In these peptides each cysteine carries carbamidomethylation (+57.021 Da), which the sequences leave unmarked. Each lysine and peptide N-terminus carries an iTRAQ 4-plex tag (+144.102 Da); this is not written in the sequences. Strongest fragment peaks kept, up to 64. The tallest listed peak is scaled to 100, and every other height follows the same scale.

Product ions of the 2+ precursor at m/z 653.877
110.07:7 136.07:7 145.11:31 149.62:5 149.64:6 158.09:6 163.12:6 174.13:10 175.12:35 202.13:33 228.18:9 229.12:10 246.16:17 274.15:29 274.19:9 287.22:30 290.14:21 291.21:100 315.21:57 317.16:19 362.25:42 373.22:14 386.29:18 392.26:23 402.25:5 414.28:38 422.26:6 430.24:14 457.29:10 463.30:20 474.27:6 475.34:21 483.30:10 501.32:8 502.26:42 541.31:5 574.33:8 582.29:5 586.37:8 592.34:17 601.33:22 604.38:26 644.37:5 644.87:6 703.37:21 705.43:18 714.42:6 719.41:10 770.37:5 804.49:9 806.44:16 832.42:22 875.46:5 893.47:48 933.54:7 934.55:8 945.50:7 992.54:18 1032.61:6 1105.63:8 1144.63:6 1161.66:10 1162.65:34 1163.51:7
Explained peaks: tag ion 145.11, a1 174.13, b1 202.13, y1-NH3 274.19, a2 287.22, y1 291.21, b2 315.21, y2 362.25, a3 386.29, b3 414.28, y3 475.34, b4-H2O 483.30, b4 501.32, y4-H2O 586.37, y4 604.38, parent-H2O++ 644.87, b6 703.37, y5 719.41, y6 806.44, b7 832.42, y7-H2O 875.46, y7 893.47, b8 945.50, y8 992.54, y9 1105.63
Top candidate: GLVSSDELAK
How sure: very high
PTMs: only the fixed ones
Theoretical neutral mass: 1305.7384 Da
Intensity explained: 55%
Bonds covered: 9 of 9
Species: Mus musculus
Observed mass: 1305.739 Da

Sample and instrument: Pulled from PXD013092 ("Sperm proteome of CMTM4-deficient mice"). Organism: Mus musculus. Conditions of this sample: material: sperm; itraq mix: Cmtm4 knockout and wild type. Cleaved with trypsin. Acquired on Q Exactive.